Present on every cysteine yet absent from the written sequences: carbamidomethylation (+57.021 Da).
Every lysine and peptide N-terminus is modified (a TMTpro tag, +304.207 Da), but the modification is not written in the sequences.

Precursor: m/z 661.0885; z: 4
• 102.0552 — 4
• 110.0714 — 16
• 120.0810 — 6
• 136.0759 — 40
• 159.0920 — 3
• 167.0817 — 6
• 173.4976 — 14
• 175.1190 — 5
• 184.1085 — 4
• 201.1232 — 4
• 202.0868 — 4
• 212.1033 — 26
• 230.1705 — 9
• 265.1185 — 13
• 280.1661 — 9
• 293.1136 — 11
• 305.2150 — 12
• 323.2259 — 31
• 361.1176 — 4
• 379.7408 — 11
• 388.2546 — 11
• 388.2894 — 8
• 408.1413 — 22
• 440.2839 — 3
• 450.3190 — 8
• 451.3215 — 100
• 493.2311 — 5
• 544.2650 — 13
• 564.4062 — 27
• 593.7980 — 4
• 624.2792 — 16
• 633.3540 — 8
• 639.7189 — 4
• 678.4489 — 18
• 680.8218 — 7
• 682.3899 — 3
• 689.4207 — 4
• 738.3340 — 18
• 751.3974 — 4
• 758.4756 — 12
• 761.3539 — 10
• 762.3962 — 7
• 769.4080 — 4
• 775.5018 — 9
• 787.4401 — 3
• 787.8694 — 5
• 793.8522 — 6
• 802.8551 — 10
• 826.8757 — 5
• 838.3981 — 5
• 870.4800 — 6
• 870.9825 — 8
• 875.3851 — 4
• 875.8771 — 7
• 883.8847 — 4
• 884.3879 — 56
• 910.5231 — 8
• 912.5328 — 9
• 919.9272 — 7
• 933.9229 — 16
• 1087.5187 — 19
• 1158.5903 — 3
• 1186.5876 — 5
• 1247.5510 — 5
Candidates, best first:
#1 YEDICPSTHNMDVPNIK - 0.99
Molecular formula: C102[13C]14H183N25[15N]4O36S2
Cleavages seen: 7 of 16
Observed mass: 2640.325 Da
Interpreted peaks:
• 102.0552 — 4 "E immonium"
• 110.0714 — 16 "H immonium"
• 120.0810 — 6 "unknown"
• 136.0759 — 40 "Y immonium"
• 159.0920 — 3 "unknown"
• 167.0817 — 6 "unknown"
• 173.4976 — 14 "unknown"
• 175.1190 — 5 "unknown"
• 184.1085 — 4 "int PN-CO"
• 201.1232 — 4 "unknown"
• 202.0868 — 4 "unknown"
• 212.1033 — 26 "int PN"
• 230.1705 — 9 "unknown"
• 265.1185 — 13 "unknown"
• 280.1661 — 9 "unknown"
• 293.1136 — 11 "unknown"
• 305.2150 — 12 "cleaved tag"
• 323.2259 — 31 "unknown"
• 361.1176 — 4 "int NMD"
• 379.7408 — 11 "y4-NH3²⁺"
• 388.2546 — 11 "y4²⁺"
• 388.2894 — 8 "unknown"
• 408.1413 — 22 "unknown"
• 440.2839 — 3 "a1"
• 450.3190 — 8 "unknown"
• 451.3215 — 100 "y1"
• 493.2311 — 5 "unknown"
• 544.2650 — 13 "unknown"
• 564.4062 — 27 "y2"
• 593.7980 — 4 "unknown"
• 624.2792 — 16 "unknown"
• 633.3540 — 8 "unknown"
• 639.7189 — 4 "unknown"
• 678.4489 — 18 "y3"
• 680.8218 — 7 "unknown"
• 682.3899 — 3 "unknown"
• 689.4207 — 4 "unknown"
• 738.3340 — 18 "unknown"
• 751.3974 — 4 "unknown"
• 758.4756 — 12 "y4-NH3"
• 761.3539 — 10 "b10²⁺"
• 762.3962 — 7 "unknown"
• 769.4080 — 4 "unknown"
• 775.5018 — 9 "y4"
• 787.4401 — 3 "unknown"
• 787.8694 — 5 "unknown"
• 793.8522 — 6 "unknown"
• 802.8551 — 10 "unknown"
• 826.8757 — 5 "b11²⁺"
• 838.3981 — 5 "unknown"
• 870.4800 — 6 "unknown"
• 870.9825 — 8 "unknown"
• 875.3851 — 4 "b12-H2O²⁺"
• 875.8771 — 7 "b12-NH3²⁺"
• 883.8847 — 4 "unknown"
• 884.3879 — 56 "b12²⁺"
• 910.5231 — 8 "unknown"
• 912.5328 — 9 "unknown"
• 919.9272 — 7 "unknown"
• 933.9229 — 16 "b13²⁺"
• 1087.5187 — 19 "unknown"
• 1158.5903 — 3 "unknown"
• 1186.5876 — 5 "unknown"
• 1247.5510 — 5 "unknown"

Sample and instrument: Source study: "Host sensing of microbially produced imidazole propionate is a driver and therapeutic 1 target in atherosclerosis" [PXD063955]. Sample from Mus musculus. Proteins were digested with trypsin. The instrument in this experiment was Orbitrap Fusion; ions were fragmented by HCD.